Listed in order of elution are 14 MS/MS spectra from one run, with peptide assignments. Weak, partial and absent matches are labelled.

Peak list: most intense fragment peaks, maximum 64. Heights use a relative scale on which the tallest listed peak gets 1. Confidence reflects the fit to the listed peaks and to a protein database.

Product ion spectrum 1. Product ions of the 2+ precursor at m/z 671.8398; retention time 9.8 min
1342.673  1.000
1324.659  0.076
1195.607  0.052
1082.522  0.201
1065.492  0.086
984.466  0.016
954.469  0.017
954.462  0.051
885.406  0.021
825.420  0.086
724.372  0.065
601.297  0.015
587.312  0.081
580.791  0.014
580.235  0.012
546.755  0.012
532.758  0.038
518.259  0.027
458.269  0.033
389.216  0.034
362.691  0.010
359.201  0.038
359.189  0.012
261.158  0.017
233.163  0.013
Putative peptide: FLQETHEVSPR
Estimated confidence: very strong, 99%
Cleavages seen: 8 of 10; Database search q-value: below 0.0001
Fragment matches: y3 at 359.201, y4 at 458.269, y5 at 587.312, y6 at 724.372, y6²⁺ at 362.691, y7 at 825.420, y8 at 954.462, y9 at 1082.522, y10 at 1195.607, b2 at 261.158, b3 at 389.216, b4 at 518.259, b7 at 885.406, b8 at 984.466, y9-NH3 at 1065.492, y9-H2O²⁺ at 532.758, b5-H2O at 601.297, a2 at 233.163, p at 1342.673

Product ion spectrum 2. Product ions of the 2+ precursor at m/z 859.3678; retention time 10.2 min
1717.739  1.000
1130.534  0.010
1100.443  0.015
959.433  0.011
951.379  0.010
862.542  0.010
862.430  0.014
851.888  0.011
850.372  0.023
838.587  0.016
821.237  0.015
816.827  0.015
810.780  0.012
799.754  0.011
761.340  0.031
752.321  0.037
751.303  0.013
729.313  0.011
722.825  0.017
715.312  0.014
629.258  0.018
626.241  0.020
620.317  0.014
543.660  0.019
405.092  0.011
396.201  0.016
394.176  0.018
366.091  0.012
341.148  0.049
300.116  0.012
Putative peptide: DKDDDGLEPDVENEK
Estimated confidence: weak, 60%
Fragment matches: y8 at 959.433, b10 at 1100.443, y6-H2O at 715.312, y13-NH3²⁺ at 729.313, b3-H2O at 341.148, p-H2O²⁺ at 850.372, p at 1717.739

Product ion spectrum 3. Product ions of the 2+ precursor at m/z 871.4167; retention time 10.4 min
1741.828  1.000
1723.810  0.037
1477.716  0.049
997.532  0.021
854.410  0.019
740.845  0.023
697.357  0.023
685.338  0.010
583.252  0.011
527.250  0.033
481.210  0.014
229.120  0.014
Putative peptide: YTSQHEWIAVHQDK
Estimated confidence: strong, 90%
Cleavages seen: 4 of 13; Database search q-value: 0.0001
Fragment matches: y4 at 527.250, y6 at 697.357, y12 at 1477.716, b12²⁺ at 740.845, p at 1741.828

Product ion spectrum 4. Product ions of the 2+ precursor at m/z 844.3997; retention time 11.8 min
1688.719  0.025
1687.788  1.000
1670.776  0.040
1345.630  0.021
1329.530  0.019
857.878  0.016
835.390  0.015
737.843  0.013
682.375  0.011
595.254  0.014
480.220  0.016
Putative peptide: VNEHDTFENNEVLK
Estimated confidence: strong, 90%
Cleavages seen: 4 of 13; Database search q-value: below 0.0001
Fragment matches: y11 at 1345.630, y12²⁺ at 737.843, b4 at 480.220, b11 at 1329.530, p-H2O²⁺ at 835.390, p at 1687.788

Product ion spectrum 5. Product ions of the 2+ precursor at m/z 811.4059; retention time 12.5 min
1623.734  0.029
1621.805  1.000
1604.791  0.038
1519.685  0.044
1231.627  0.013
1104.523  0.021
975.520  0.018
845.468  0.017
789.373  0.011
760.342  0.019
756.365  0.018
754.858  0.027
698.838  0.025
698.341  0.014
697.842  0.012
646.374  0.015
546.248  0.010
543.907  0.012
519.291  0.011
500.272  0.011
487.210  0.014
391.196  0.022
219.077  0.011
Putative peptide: INYEQEAQKLEEK
Estimated confidence: strong, 90%
Cleavages seen: 6 of 12; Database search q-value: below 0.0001
Fragment matches: y5 at 646.374, y7 at 845.468, y11²⁺ at 697.842, y12²⁺ at 754.858, b3 at 391.196, b9 at 1104.523, y4-H2O at 500.272, p at 1621.805, y11²⁺ 13C at 698.341

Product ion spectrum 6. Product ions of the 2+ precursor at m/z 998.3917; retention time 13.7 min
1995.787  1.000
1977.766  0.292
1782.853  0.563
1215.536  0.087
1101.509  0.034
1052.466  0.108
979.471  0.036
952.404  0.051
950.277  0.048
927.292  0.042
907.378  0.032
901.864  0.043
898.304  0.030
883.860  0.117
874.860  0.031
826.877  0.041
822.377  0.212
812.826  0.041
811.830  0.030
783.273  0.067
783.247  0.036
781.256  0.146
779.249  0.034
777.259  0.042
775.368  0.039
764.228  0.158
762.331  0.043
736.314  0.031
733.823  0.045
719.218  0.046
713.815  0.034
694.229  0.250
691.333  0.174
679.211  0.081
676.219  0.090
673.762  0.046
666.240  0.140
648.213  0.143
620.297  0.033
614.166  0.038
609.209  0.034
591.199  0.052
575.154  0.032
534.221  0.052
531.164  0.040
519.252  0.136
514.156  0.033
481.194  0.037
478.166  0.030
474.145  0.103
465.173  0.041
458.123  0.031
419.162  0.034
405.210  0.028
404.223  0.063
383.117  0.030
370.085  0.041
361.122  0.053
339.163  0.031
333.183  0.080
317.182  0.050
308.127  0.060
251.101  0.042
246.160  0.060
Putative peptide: DNEDGYSYTEMATDASAR
Estimated confidence: very strong, 99%
Cleavages seen: 13 of 17; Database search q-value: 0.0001
Fragment matches: y2 at 246.160, y3 at 333.183, y4 at 404.223, y5 at 519.252, y6 at 620.297, y7 at 691.333, y8 at 822.377, y10 at 1052.466, y11 at 1215.536, y16²⁺ at 883.860, b4 at 474.145, b5 at 531.164, b6 at 694.229, b7 at 781.256, y16-H2O²⁺ at 874.860, b6-H2O at 676.219, b7-NH3 at 764.228, b8-NH3 at 927.292, p at 1995.787, internal SYTE at 481.194

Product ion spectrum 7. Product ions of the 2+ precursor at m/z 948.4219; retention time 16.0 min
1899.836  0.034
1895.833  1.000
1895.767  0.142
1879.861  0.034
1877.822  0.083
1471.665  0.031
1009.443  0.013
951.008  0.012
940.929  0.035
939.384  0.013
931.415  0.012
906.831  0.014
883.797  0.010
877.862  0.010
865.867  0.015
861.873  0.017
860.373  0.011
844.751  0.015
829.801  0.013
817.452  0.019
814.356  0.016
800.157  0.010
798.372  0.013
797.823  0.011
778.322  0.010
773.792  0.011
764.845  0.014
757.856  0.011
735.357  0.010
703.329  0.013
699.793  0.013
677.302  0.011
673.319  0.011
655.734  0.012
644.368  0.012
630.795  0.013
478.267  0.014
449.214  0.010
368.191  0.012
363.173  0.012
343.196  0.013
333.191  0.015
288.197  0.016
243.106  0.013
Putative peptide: SSSYENC(+57.02)NHWLTELR
Estimated confidence: weak, 60%
Fragment matches: y6 at 817.452, y11 at 1471.665, p at 1895.833

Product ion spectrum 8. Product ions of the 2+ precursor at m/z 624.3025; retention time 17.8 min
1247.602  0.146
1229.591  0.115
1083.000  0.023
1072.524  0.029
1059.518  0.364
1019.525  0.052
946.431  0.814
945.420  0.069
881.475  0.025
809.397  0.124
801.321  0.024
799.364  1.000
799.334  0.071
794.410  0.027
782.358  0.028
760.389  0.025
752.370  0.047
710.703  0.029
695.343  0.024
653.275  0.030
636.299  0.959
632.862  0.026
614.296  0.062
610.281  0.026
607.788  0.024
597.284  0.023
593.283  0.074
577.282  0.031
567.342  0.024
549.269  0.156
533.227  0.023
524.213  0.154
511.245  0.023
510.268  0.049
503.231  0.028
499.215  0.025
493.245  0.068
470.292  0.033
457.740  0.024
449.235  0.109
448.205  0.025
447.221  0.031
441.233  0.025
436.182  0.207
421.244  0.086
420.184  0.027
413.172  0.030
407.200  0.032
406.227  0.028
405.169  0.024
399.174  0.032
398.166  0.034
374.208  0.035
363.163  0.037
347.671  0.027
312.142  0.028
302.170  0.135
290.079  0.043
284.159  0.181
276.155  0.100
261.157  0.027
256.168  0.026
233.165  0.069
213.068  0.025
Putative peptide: TSIFYSLC(+57.02)EK
Estimated confidence: very strong, 99%
Cleavages seen: 7 of 9; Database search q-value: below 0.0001
Fragment matches: y2 at 276.155, y3 at 436.182, y4 at 549.269, y5 at 636.299, y6 at 799.364, y7 at 946.431, y8 at 1059.518, b3 at 302.170, b4 at 449.235, b3-H2O at 284.159, b7-H2O at 794.410, a4 at 421.244, p at 1247.602, internal IF-CO at 233.165, internal IF at 261.157, internal C(+57.02)E at 290.079, internal YSLC(+57.02) at 524.213

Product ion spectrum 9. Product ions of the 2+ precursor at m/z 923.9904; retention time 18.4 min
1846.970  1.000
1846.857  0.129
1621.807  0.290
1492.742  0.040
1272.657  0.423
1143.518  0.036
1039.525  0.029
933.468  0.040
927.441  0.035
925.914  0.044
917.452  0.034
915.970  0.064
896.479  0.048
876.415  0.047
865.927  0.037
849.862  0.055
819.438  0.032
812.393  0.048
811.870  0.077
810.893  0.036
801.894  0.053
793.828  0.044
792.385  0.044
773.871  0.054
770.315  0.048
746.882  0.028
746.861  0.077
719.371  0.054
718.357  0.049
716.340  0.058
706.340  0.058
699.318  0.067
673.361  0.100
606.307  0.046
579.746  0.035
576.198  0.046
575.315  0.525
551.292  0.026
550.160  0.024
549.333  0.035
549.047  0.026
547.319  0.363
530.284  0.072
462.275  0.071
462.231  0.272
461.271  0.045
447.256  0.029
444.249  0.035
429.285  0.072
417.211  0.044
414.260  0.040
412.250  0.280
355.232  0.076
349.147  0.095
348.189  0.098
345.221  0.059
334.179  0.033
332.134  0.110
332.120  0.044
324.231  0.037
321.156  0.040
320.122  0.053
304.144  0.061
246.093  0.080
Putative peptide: IIQGYPIQDNMIINSK
Estimated confidence: strong, 90%
Cleavages seen: 7 of 15; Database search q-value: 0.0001
Fragment matches: y3 at 348.189, y4 at 461.271, y7 at 819.438, y11 at 1272.657, y12²⁺ at 718.357, y13 at 1492.742, y13²⁺ at 746.882, y14²⁺ at 810.893, b3 at 355.232, b4 at 412.250, b5 at 575.315, y4-NH3 at 444.249, y8-NH3 at 917.452, y14-H2O²⁺ at 801.894, b8-NH3 at 896.479, a5 at 547.319, p at 1846.970, internal QGY at 349.147, internal IQGY at 462.231

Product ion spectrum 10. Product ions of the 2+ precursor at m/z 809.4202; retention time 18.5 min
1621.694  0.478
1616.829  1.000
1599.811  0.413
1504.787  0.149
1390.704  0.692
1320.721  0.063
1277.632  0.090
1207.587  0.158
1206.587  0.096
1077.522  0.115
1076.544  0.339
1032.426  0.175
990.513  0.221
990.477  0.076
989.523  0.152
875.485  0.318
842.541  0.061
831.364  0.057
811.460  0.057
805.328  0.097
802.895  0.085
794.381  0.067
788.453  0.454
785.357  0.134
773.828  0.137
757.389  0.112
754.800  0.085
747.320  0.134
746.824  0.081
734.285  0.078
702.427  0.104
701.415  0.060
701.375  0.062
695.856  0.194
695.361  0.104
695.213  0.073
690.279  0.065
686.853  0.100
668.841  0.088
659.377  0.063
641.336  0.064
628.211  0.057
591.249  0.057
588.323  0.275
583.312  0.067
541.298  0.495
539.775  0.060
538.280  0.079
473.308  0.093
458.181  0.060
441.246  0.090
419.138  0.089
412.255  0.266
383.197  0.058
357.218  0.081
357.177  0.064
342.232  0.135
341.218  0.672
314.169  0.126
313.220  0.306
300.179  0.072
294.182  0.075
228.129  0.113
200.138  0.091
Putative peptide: LNILSSDWSRNQGK
Estimated confidence: strong, 90%
Cleavages seen: 4 of 13; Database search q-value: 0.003
Fragment matches: y8 at 990.477, y9 at 1077.522, y11 at 1277.632, y12 at 1390.704, y12²⁺ at 695.856, b3 at 341.218, y12-H2O²⁺ at 686.853, a2 at 200.138, a3 at 313.220

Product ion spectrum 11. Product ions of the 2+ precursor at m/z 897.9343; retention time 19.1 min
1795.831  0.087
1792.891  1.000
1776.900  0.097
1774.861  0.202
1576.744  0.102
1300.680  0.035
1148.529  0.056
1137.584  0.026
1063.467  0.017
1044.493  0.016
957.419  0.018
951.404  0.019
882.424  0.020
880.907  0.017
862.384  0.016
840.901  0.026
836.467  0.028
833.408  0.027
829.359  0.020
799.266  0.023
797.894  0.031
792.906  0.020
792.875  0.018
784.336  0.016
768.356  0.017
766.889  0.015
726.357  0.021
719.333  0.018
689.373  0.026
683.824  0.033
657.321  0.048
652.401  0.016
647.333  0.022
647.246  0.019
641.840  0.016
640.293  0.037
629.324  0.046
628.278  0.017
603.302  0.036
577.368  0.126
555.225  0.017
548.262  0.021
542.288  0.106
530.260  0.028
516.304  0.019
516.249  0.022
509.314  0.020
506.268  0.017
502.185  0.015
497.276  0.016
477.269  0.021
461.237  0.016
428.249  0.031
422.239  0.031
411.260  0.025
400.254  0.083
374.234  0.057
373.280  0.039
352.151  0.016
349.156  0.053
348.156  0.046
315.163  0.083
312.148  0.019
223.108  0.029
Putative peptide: FAELSVSDEEWQNLK
Estimated confidence: strong, 90%
Cleavages seen: 6 of 14; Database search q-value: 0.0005
Fragment matches: y3 at 374.234, y9 at 1148.529, y13 at 1576.744, b3 at 348.156, b4 at 461.237, b5 at 548.262, b6 at 647.333, b5-H2O at 530.260, b6-H2O at 629.324
Probable co-eluting peptide: LSNINNGDQMQGFLIK, 2+, precursor 896.46. Ions: b3 at 315.163, y3 at 373.280, b4 at 428.249, b5 at 542.288, y5 at 577.368, y7 at 836.467

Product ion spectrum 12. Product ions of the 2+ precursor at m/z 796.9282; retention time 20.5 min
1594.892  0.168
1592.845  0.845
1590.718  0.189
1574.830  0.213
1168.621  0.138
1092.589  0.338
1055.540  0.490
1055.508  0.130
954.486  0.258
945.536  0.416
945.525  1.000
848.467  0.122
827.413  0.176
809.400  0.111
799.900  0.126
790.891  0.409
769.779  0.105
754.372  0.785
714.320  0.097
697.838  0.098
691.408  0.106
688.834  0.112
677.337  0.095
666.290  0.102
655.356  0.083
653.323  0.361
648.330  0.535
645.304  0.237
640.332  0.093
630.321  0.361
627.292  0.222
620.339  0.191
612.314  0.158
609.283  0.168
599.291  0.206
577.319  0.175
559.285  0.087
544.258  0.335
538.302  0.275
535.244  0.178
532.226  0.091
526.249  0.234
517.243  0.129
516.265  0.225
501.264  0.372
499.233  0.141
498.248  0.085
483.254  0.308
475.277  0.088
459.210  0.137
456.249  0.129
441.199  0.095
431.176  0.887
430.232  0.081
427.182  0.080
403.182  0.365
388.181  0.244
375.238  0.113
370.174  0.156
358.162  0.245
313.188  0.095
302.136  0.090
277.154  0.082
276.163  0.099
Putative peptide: TSAAGLFPSAISIETK
Estimated confidence: strong, 90%
Cleavages seen: 5 of 15; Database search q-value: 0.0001
Fragment matches: y5 at 577.319, y8 at 848.467, y9 at 945.525, y10 at 1092.589, b5 at 388.181, b6 at 501.264, b7 at 648.330, b5-H2O at 370.174, b6-H2O at 483.254, b7-H2O at 630.321, a7 at 620.339, p at 1592.845, internal AAGL at 313.188

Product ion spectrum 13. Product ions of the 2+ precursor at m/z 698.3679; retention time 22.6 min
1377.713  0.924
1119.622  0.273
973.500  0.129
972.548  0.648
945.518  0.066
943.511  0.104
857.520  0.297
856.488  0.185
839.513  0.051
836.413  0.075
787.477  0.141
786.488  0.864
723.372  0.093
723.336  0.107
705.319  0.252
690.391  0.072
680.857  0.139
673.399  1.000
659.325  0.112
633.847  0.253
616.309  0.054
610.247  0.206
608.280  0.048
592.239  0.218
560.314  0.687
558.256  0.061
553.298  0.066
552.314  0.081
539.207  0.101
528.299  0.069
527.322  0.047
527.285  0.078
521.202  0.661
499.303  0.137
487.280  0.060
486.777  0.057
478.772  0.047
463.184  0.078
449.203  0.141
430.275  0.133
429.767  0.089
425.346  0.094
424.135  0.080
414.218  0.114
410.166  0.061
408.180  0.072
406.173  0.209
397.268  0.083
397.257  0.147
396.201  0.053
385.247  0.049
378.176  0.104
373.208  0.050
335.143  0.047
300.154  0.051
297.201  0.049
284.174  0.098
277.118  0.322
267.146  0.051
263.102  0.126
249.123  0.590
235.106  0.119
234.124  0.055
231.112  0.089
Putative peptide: EFFDAILYLHK
Estimated confidence: very strong, 99%
Cleavages seen: 9 of 10; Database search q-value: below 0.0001
Fragment matches: y2 at 284.174, y3 at 397.257, y4 at 560.314, y5 at 673.399, y6 at 786.488, y7 at 857.520, y8 at 972.548, y8²⁺ at 486.777, y9 at 1119.622, y10²⁺ at 633.847, b2 at 277.118, b4 at 539.207, b5 at 610.247, b6 at 723.336, b7 at 836.413, y2-NH3 at 267.146, b3-H2O at 406.173, b4-H2O at 521.202, b5-H2O at 592.239, b6-H2O at 705.319, b10-H2O²⁺ at 616.309, a2 at 249.123, internal FD-CO at 235.106, internal FD at 263.102, internal DAI at 300.154, y8²⁺ 13C at 487.280

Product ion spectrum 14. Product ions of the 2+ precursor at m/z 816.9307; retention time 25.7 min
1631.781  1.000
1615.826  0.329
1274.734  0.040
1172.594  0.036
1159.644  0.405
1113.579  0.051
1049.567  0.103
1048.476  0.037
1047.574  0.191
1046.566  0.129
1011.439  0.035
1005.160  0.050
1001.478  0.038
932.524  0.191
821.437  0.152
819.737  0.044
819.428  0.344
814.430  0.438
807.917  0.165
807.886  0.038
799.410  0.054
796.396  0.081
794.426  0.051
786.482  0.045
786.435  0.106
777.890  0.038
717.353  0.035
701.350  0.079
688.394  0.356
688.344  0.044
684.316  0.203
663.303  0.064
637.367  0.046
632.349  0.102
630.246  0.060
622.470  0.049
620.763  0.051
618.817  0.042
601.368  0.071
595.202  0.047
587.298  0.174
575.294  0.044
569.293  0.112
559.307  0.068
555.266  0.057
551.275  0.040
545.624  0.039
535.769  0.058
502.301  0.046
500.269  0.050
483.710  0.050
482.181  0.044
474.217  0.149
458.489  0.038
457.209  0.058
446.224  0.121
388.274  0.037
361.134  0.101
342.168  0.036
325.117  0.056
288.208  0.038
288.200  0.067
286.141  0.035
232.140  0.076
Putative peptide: STGDILNLMSVDVLR
Estimated confidence: very strong, 99%
Cleavages seen: 9 of 14; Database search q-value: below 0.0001
Fragment matches: y2 at 288.200, y4 at 502.301, y5 at 601.368, y6 at 688.394, y7 at 819.428, y8 at 932.524, y9 at 1046.566, y10 at 1159.644, b4 at 361.134, b5 at 474.217, b6 at 587.298, b7 at 701.350, b8 at 814.430, b6-H2O at 569.293, b7-NH3 at 684.316, b11-H2O at 1113.579, a5 at 446.224, a6 at 559.307, a8 at 786.435, p-H2O²⁺ at 807.917, internal GDI at 286.141

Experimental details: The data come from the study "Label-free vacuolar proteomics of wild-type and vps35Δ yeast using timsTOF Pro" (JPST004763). The sample material stems from Saccharomyces cerevisiae. Isolated vacuoles digested with the iST kit; label-free DDA-PASEF on a timsTOF Pro; searched against UniProt yeast with PEAKS Studio X at 1% FDR. The sample: strain: BY4741; material: isolated vacuoles; genotype: vps35 deletion; time: stationary phase. Cleaved with trypsin. Spectrometer: timsTOF Pro.